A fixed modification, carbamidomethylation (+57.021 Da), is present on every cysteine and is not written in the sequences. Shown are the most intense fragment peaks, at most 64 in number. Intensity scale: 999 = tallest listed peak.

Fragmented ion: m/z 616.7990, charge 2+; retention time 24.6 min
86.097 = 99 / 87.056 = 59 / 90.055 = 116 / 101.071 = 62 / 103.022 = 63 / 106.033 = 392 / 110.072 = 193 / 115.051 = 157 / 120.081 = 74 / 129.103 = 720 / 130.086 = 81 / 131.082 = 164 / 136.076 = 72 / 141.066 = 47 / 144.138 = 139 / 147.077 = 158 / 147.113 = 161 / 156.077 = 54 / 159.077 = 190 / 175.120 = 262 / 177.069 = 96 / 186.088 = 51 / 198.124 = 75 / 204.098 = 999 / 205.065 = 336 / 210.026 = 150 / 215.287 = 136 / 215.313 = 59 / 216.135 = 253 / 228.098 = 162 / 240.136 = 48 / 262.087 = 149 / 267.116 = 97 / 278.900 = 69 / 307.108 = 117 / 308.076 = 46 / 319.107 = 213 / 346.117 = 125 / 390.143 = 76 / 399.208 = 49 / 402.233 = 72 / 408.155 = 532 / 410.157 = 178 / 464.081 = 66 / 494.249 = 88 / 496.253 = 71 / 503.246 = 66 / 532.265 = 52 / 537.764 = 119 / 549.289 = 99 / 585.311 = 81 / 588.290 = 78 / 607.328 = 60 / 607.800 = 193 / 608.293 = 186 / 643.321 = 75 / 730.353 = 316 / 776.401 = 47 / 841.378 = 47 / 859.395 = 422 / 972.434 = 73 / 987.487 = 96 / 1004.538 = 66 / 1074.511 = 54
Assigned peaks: 175.120 y1; 496.253 y4; 643.321 y5; 730.353 y6; 859.395 y7; 987.487 y8; 494.249 y8++; 537.764 y9++; 588.290 y10++; 159.077 b2; 503.246 b5; 841.378 y7-H2O; 141.066 b2-H2O; 228.098 b3-H2O; 131.082 a2; 607.800 precursor-H2O++; 120.081 immonium F; 136.076 immonium Y
Best hit: GTSKESFSYAR
Chance of being right: 99%
Mods: none; Elemental formula: C53H81N15O19; Calculated monoisotopic mass: 1231.5833 Da; Explained intensity: 26%; From protein: Uncharacterized protein (Esi_0010_0105, D8LC10); Organism: Ectocarpus siliculosus; Precursor neutral mass: 1231.583 Da; Order taken from the database: S8-A10

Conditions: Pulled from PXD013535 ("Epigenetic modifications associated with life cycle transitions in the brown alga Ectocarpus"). Taxonomy: Ectocarpus siliculosus. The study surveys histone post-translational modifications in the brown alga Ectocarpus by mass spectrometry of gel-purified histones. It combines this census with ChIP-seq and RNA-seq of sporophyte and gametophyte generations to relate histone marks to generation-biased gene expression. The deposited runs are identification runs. Sample details: strain: Ec32; material: histones from isolated nuclei; extract: acid-extracted histones, SDS-PAGE gel band, protease digest. Protein digestion was performed with trypsin. Instrument: Q Exactive HF-X, HCD.